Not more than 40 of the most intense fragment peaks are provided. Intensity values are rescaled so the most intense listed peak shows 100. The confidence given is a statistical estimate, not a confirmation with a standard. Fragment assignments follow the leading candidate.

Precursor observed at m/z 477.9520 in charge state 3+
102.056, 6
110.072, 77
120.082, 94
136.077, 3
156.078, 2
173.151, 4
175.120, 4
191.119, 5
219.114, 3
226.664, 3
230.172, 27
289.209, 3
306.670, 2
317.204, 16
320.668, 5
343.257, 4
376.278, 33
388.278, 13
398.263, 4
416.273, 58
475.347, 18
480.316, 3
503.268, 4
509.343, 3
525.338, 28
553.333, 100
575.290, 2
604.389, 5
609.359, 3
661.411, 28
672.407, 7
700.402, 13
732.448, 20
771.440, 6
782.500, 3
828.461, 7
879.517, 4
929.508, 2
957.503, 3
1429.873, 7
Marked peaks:
- y1, 376.28
- y2, 475.35
- y3, 604.39
- y4, 661.41
- y5, 732.45
- y6, 879.52
- b1, 317.20
- b2, 416.27
- b3, 553.33
- b4, 700.40
- b5, 771.44
- b6, 828.46
- b7, 957.50
- b2-H2O, 398.26
- a1, 289.21
- a2, 388.28
- a3, 525.34
- a4, 672.41
- a7, 929.51
- internal FA-CO, 191.12
- internal FA, 219.11
- Imm-E, 102.06
- Imm-H, 110.07
- Imm-F, 120.08
- intact tag, 230.17
Putative peptide: [+229.1629]-SVHFAGEVK[+229.1629]
How sure: very high
Modified residues: a TMT 6/10/11-plex tag on the N-terminus and a TMT 6/10/11-plex tag on K9
Theoretical neutral mass: 1430.8287 Da
Precursor error: +3.8 ppm
Bond coverage: 8 of 8
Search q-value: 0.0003
Precursor neutral mass: 1430.834 Da
Termini: one end was not made by the enzyme
Order not shown by the fragments: none

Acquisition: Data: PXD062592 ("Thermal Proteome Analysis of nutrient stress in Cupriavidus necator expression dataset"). The sample derives from Cupriavidus necator H16. Sample conditions: strain: H16; material: cells. Digestion enzyme: trypsin. Instrument for these spectra: Q Exactive. Multiply charged fragments may be listed at their singly charged m/z, since the data were charge-deconvoluted.